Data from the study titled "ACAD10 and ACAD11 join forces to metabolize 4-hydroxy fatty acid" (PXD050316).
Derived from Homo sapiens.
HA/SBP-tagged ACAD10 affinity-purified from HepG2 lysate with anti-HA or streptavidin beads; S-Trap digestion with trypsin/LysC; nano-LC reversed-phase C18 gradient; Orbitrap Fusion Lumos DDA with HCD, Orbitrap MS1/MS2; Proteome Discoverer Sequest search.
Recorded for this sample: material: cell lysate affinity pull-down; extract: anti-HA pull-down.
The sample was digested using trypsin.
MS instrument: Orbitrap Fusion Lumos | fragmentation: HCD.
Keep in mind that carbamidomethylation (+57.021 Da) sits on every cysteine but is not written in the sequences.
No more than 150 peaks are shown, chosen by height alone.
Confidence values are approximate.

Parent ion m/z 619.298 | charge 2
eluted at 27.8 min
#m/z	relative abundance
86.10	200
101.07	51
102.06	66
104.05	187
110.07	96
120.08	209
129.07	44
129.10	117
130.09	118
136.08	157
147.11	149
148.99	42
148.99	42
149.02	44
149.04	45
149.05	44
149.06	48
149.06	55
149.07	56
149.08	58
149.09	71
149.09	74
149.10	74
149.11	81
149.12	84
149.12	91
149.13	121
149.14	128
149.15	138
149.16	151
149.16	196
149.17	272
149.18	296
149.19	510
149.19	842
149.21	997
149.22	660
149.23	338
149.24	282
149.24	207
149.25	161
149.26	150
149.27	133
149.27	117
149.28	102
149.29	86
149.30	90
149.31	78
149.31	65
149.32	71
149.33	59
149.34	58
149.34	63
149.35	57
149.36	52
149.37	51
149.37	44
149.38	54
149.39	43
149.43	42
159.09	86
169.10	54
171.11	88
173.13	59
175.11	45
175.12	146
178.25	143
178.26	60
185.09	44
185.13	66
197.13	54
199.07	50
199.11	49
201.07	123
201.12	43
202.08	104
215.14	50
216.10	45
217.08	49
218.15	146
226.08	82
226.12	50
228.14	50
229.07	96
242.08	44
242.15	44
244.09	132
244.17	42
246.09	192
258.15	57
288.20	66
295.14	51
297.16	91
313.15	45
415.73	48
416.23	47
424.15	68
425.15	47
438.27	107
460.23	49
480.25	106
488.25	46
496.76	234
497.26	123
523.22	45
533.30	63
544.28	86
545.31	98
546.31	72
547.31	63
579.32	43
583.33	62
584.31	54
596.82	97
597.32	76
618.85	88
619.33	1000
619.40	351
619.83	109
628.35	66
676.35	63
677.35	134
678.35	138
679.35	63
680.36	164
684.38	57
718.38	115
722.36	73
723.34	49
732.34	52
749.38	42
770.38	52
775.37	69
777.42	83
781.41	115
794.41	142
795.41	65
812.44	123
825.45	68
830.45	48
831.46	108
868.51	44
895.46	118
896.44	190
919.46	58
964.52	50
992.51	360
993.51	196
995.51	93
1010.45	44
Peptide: MNPTNTVFDAK 0.99
Mods: none | Formula: C53H84N14O18S | Calculated monoisotopic mass: 1236.5809 Da | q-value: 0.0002 | Species: Homo sapiens | Stretches of unproven order: M1-N2, F8-D9
Peak identities:
- y(1), 147.11
- y(2), 218.15
- y(4), 480.25
- y(5), 579.32
- y(6), 680.36
- y(7), 794.41
- y(8), 895.46
- y(9), 992.51
- y(9)^2, 496.76
- b(2), 246.09
- y(1)-18, 129.10
- y(1)-17, 130.09
- y(2)-17, 201.12
- y(9)-17^2, 488.25
- b(2)-17, 229.07
- immonium M, 104.05
- immonium F, 120.08
- y(9)^2+i, 497.26
- y(7)+i, 795.41
- y(9)+i, 993.51